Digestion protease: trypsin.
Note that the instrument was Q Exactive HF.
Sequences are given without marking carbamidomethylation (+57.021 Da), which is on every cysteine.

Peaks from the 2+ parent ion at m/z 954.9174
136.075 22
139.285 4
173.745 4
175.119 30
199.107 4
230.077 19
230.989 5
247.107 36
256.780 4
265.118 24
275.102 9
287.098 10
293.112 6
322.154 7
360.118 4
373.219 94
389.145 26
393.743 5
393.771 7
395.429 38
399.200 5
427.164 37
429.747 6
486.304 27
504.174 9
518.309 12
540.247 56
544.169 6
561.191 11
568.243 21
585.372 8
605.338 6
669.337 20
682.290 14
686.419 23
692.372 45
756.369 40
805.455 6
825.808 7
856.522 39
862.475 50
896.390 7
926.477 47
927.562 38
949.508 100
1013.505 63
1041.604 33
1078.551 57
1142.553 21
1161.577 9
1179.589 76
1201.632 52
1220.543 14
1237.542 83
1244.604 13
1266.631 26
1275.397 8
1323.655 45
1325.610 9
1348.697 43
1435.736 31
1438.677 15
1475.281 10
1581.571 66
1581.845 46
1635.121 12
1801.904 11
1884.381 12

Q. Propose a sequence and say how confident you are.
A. EYNDGSTESGLSSFIM[Oxidation]R (99%)

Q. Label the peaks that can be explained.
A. y9-CH4SO = 949.508 | y9 = 1013.505 | y10-CH4SO = 1078.551 | y8-CH4SO = 862.475 | y8 = 926.477 | y13-CH4SO = 1323.655 | y6-CH4SO = 692.372 | y6 = 756.369 | y1 = 175.119 | b3-H2O = 389.145 | y12-CH4SO = 1266.631 | a2 = 265.118 | imm. Y = 136.075 | y10 = 1142.553 | y5 = 669.337 | y14-CH4SO = 1438.677 | y4-CH4SO = 518.309 | b5-H2O = 561.191 | b4-H2O = 504.174 | b2-H2O = 275.102 | y2 = 322.154 | y7-CH4SO = 805.455 | y5-CH4SO = 605.338 | b2 = 293.112

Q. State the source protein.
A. NAD-dependent protein deacetylase (Sirt2, T1VXA1), residues 249 to 265.